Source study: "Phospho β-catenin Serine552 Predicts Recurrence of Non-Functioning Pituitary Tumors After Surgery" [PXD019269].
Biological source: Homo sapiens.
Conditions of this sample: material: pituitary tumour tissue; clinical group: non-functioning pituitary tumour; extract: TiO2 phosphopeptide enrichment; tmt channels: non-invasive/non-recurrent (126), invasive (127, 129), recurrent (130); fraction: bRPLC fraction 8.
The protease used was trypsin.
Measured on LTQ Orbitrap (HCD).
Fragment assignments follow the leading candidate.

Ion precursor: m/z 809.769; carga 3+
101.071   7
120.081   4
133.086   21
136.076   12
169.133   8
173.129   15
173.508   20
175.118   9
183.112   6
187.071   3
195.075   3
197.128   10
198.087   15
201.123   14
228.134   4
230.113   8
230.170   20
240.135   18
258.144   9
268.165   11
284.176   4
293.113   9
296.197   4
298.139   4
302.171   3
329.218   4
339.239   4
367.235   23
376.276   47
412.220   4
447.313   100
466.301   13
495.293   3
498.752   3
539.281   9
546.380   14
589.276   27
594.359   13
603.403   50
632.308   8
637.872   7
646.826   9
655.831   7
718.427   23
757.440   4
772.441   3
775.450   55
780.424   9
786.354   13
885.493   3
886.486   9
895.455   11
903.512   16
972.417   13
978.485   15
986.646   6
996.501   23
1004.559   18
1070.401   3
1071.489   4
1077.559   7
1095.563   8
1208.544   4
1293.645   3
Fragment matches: 376.28 y1 +K[+229.1629], 447.31 y2 +A, 546.38 y3 +V, 603.40 y4 +G, 718.43 y5 +D, 775.45 y6 +G, 903.51 y7 +Q, 1004.56 y8 +T, 197.13 b2 +VP, 296.20 b3 +V, 367.24 b4 +A, 466.30 b5 +V, 594.36 b6 +Q, 780.42 b8 +GE, 895.46 b9 +D, 996.50 b10 +T, 1095.56 b11 +V, 757.44 y6-H2O, 885.49 y7-H2O, 886.49 y7-NH3, 978.49 b10-H2O, 1077.56 b11-H2O, 1293.65 b13-NH3, 169.13 a2, 339.24 a4, 173.13 int TV-CO, 183.11 int TV-H2O, 187.07 int GE, 201.12 int TV, 228.13 int VQ, 230.11 int TQ, 268.17 int PVA, 302.17 int SLT, 495.29 int PVAVQ, 101.07 imm. Q, 230.17 tag ion
Top hit: VPVAVQGEDTVQSLTQGDGVAK[+229.1629]
Estimated probability: 99%
Modifications: a TMT 6/10/11-plex tag on K22 | Elemental formula: C101[13C]4H176N27[15N]O37 | Matched intensity: 70% | Bond coverage: 17 of 21